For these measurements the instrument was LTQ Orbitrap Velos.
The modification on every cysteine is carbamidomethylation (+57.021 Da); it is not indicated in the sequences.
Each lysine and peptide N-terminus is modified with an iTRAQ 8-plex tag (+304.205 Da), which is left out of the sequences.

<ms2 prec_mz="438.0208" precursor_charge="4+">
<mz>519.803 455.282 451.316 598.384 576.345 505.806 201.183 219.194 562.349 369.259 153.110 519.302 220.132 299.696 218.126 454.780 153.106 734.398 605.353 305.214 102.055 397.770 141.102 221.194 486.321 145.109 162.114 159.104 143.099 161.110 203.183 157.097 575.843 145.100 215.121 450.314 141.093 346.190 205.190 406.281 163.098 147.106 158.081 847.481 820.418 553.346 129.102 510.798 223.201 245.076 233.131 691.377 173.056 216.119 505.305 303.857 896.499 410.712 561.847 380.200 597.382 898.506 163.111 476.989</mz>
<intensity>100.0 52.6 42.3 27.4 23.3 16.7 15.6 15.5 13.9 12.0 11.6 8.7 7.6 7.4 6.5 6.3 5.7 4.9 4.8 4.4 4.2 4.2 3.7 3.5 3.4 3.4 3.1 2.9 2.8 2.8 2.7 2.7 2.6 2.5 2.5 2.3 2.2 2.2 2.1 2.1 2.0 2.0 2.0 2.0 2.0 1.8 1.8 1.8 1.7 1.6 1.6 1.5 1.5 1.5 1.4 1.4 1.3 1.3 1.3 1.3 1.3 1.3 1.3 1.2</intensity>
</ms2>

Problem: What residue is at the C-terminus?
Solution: K (lysine).

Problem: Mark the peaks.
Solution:
102.055  imm. E
173.056  int GD
245.076  int DE
299.696  y2++
305.214  intact tag
369.259  b1++
397.770  b2++
451.316  y1
455.282  b3++
510.798  b4-H2O++
519.803  b4++
576.345  b5++
598.384  y2

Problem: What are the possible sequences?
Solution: {"KGDELFK": 0.99}

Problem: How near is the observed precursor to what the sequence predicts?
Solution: Against the calculated m/z of 438.0223, the error is -3.4 ppm.

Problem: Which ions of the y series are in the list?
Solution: y1 and y2.

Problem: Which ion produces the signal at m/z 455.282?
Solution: m/z 455.282: b3++, the first 3 residues (KGD), charge 2+.